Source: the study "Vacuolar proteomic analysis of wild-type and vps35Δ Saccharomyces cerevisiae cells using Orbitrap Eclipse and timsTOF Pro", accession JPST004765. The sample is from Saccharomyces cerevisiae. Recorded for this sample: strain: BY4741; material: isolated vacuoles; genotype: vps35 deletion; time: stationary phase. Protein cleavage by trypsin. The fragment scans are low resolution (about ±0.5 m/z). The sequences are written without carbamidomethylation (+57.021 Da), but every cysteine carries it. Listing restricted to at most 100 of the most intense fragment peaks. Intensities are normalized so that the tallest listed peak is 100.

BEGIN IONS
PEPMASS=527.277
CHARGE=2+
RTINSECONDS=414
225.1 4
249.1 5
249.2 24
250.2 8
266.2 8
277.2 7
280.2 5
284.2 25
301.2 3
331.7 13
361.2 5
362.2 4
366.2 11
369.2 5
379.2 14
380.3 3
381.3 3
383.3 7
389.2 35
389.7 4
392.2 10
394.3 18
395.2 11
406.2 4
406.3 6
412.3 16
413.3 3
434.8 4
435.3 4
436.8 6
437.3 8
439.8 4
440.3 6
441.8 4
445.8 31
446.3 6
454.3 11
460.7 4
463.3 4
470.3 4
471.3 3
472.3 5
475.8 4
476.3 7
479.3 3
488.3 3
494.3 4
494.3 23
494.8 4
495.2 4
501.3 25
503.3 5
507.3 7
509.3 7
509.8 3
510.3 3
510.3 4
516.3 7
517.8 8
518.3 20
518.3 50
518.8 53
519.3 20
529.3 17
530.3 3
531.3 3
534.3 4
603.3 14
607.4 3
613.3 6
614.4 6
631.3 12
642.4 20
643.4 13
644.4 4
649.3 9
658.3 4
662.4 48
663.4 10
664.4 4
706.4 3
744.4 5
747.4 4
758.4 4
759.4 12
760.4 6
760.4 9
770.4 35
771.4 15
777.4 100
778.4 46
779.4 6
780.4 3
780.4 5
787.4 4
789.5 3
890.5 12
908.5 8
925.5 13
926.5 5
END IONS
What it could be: {"YIDHLQHK": "very strong"}
Mods: none
Chemical formula: C48H72N14O13
Intensity explained: 54%
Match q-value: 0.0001
Species: Saccharomyces cerevisiae
Explained peaks: 777.4 y6, 518.3 precursor-H2O++, 662.4 y5, 778.4 y6 isotope, 770.4 b6, 389.2 y6++, 445.8 y7++, 284.2 y2, 501.3 a4, 249.2 a2, 642.4 b5, 394.3 y3-H2O, 529.3 b4, 412.3 y3, 771.4 b6 isotope, 331.7 y5++, 890.5 y7, 759.4 y6-H2O, 454.3 b7++, 663.4 y5 isotope, 392.2 b3, 266.2 y2-H2O, 277.2 b2, 530.3 b4 isotope, 413.3 y3 isotope